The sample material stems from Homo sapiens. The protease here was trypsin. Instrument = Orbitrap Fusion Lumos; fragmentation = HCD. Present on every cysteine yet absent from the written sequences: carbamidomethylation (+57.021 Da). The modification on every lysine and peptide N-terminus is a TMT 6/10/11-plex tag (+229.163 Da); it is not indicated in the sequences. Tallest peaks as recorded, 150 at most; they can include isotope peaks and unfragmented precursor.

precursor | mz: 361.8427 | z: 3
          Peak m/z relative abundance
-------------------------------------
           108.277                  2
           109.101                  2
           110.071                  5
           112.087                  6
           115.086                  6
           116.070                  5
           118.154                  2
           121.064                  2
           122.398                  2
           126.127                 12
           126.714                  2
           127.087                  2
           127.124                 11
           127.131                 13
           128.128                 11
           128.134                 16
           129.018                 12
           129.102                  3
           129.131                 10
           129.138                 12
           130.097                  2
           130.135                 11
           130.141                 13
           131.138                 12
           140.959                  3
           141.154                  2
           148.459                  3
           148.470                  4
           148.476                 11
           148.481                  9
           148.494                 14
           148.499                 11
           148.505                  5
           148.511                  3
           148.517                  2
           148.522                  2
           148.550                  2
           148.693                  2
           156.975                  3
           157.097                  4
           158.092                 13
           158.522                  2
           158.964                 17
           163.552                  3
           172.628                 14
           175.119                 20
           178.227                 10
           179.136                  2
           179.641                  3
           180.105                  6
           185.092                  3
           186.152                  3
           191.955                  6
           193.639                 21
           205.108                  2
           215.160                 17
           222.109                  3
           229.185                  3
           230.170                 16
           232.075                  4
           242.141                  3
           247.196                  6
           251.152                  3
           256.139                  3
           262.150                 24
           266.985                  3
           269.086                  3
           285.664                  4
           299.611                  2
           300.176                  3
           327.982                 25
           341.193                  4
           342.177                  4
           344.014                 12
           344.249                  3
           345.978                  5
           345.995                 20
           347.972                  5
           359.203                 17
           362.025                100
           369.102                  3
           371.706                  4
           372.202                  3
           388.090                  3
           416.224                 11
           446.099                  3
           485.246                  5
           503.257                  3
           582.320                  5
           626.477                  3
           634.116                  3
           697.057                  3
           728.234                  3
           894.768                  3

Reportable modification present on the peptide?
Yes, the peptide bears phosphorylation on S4.

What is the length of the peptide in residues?
Residues: 7.

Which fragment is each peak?
175.12 -> y1 +R, 262.15 -> y2 +S, 359.20 -> y3 +P, 180.11 -> y3(2+), 193.64 -> b1(2+) +R, 251.15 -> b2(2+) +D, 158.09 -> y1-NH3, 341.19 -> y3-H2O, 342.18 -> y3-NH3, 485.25 -> y5-H3PO4, 112.09 -> imm. R-NH3, 230.17 -> intact tag, 126.13 -> reporter ion, 127.12 -> reporter ion, 127.13 -> reporter ion, 128.13 -> reporter ion, 128.13 -> reporter ion, 129.13 -> reporter ion, 129.14 -> reporter ion, 130.14 -> reporter ion, 130.14 -> reporter ion, 131.14 -> reporter ion

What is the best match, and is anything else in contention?
RDGS[Phospho]PSR
Certainty: 0.95

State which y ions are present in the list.
y1, y2 and y3.